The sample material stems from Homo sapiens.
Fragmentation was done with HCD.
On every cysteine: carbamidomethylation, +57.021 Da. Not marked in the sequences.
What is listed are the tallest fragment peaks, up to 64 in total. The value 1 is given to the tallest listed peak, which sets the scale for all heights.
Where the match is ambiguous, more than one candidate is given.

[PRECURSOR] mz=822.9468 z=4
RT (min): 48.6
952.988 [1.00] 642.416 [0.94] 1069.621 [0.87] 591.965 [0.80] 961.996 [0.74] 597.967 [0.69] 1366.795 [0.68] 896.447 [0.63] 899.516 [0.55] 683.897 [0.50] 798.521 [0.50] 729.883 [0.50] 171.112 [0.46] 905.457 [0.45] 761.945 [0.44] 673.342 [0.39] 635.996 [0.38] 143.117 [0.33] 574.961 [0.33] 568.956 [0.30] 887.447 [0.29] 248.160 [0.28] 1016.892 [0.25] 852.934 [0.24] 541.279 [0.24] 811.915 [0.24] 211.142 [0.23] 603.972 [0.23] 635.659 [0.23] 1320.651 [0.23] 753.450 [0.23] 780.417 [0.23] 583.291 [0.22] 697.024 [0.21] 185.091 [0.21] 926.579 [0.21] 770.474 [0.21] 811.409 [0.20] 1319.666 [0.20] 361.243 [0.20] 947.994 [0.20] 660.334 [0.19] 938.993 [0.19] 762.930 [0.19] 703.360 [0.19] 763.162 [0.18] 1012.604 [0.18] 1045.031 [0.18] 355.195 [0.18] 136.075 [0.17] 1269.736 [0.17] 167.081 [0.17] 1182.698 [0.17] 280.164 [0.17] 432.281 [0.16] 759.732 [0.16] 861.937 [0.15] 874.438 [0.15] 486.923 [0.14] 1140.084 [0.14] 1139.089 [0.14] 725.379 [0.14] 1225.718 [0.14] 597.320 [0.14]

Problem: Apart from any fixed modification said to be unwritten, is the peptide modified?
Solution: No reportable modification.

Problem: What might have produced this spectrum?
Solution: RAVAPTMSLHGSHLYTSLPSLGLEQPLALTK
Assignment confidence: almost certain
Other candidates: -

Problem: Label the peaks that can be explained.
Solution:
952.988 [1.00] [b18-H2O²⁺] 642.416 [0.94] [y6] 1069.621 [0.87] [y10] 591.965 [0.80] [?] 961.996 [0.74] [b18²⁺] 597.967 [0.69] [?] 1366.795 [0.68] [y13] 896.447 [0.63] [b17-H2O²⁺] 899.516 [0.55] [y8] 683.897 [0.50] [y13²⁺] 798.521 [0.50] [?] 729.883 [0.50] [b14²⁺] 171.112 [0.46] [int. AV] 905.457 [0.45] [b17²⁺] 761.945 [0.44] [?] 673.342 [0.39] [b13²⁺] 635.996 [0.38] [?] 143.117 [0.33] [int. AV-CO] 574.961 [0.33] [b16³⁺] 568.956 [0.30] [?] 887.447 [0.29] [?] 248.160 [0.28] [y2] 1016.892 [0.25] [?] 852.934 [0.24] [b16-H2O²⁺] 541.279 [0.24] [b15³⁺] 811.915 [0.24] [b15²⁺ 13C] 211.142 [0.23] [int. LP] 603.972 [0.23] [b17³⁺] 635.659 [0.23] [?] 1320.651 [0.23] [?] 753.450 [0.23] [y7-NH3] 780.417 [0.23] [?] 583.291 [0.22] [?] 697.024 [0.21] [?] 185.091 [0.21] [int. PS] 926.579 [0.21] [?] 770.474 [0.21] [y7] 811.409 [0.20] [b15²⁺] 1319.666 [0.20] [?] 361.243 [0.20] [y3] 947.994 [0.20] [?] 660.334 [0.19] [?] 938.993 [0.19] [?] 762.930 [0.19] [?] 703.360 [0.19] [?] 763.162 [0.18] [?] 1012.604 [0.18] [y9] 1045.031 [0.18] [b20-H2O²⁺] 355.195 [0.18] [b7-H2O²⁺] 136.075 [0.17] [immonium Y] 1269.736 [0.17] [y12] 167.081 [0.17] [int. PS-H2O] 1182.698 [0.17] [y11] 280.164 [0.17] [?] 432.281 [0.16] [y4] 759.732 [0.16] [b22³⁺] 861.937 [0.15] [b16²⁺] 874.438 [0.15] [?] 486.923 [0.14] [b14³⁺] 1140.084 [0.14] [?] 1139.089 [0.14] [b22²⁺] 725.379 [0.14] [?] 1225.718 [0.14] [?] 597.320 [0.14] [int. PSLGLE]

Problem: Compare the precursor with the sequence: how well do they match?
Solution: The m/z calculates to 822.9498, so the error is -3.6 ppm.

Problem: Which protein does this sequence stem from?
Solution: Transcription cofactor vestigial-like protein 4 (VGLL4, Q14135), residues 107 to 137.

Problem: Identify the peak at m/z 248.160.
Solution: Peak at m/z 248.160, assigned y2: the last 2 residues (TK), charge 1+.